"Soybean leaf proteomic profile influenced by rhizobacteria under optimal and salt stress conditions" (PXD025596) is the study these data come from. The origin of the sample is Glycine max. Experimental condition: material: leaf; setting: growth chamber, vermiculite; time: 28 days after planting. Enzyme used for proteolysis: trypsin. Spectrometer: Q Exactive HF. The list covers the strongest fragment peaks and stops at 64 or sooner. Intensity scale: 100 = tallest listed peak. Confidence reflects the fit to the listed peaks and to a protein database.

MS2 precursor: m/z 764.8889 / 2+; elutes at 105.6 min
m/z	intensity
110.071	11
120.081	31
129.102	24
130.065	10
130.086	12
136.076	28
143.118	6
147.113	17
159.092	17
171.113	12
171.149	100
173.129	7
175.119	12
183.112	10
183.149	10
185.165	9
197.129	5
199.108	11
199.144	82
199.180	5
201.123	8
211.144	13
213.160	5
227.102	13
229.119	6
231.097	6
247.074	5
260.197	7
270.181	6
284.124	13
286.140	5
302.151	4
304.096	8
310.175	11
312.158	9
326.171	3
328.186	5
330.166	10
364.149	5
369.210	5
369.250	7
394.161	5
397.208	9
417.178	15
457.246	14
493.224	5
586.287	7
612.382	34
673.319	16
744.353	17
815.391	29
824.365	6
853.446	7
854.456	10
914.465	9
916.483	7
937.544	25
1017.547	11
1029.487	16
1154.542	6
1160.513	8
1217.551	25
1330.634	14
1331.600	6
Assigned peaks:
147.11 → y1 +K
310.18 → y2 +Y
457.25 → y3 +F
586.29 → y4 +E
673.32 → y5 +S
744.35 → y6 +A
815.39 → y7 +A
914.47 → y8 +V
1029.49 → y9 +D
1217.55 → y11 +GM
1330.63 → y12 +I
199.14 → b2 +VV
369.25 → b4 +IG
129.10 → y1-18
130.09 → y1-17
171.15 → a2
143.12 → internal IG-28
171.11 → internal IG
185.17 → internal VI-28
213.16 → internal VI
247.07 → internal MD
270.18 → internal VIG
286.14 → internal DVA
302.15 → internal IGM
304.10 → internal GMD
364.15 → internal SEF
417.18 → internal IGMD
120.08 → imm(F)
136.08 → imm(Y)
Plausible peptides:
#1 VVIGMDVAASEFYK: 99%
Theoretical neutral mass: 1527.7643 Da | Error: -0.7 ppm | Cleavages seen: 12 of 13 | Precursor neutral mass: 1527.763 Da | Stretches of unproven order: none